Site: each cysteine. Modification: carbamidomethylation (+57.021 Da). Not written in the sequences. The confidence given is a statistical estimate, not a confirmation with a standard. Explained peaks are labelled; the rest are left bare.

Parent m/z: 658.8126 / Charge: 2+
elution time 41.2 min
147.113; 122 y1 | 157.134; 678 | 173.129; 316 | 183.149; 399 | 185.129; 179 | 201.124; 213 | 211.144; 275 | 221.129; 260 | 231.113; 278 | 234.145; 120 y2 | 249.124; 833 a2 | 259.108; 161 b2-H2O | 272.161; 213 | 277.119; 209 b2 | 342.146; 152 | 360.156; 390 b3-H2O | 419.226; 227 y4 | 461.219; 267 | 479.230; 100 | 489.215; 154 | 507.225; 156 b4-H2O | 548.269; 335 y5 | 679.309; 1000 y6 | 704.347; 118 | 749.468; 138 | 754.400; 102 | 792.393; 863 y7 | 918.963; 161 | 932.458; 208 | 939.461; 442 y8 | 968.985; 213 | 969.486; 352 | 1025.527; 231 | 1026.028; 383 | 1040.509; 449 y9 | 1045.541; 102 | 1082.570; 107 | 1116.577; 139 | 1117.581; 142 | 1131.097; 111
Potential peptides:
* EFTFLMENASK	99%
Molecular formula: C59H89N13O19S
Monoisotopic mass: 1315.6118 Da
Mass error: -0.9 ppm
Share of listed intensity explained: 47%
Cleavages seen: 8 of 10
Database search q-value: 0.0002
Observed mass: 1315.611 Da
Likely also present: SLALDIVDEDVK [z=2] - 201.12 (b2), 272.16 (b3), 704.35 (y6), 932.46 (y8), 1045.54 (y9), 1116.58 (y10)

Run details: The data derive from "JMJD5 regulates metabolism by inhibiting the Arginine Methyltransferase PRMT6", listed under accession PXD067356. Species in the dataset: Homo sapiens and Mus musculus. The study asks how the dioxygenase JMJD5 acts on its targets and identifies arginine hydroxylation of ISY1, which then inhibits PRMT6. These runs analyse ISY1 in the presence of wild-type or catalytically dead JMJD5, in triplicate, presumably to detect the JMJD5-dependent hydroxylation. Sample conditions: genotype: JMJD5 catalytically dead mutant. The digestion used trypsin. Fragmentation by HCD; spectra measured on Orbitrap Fusion Lumos.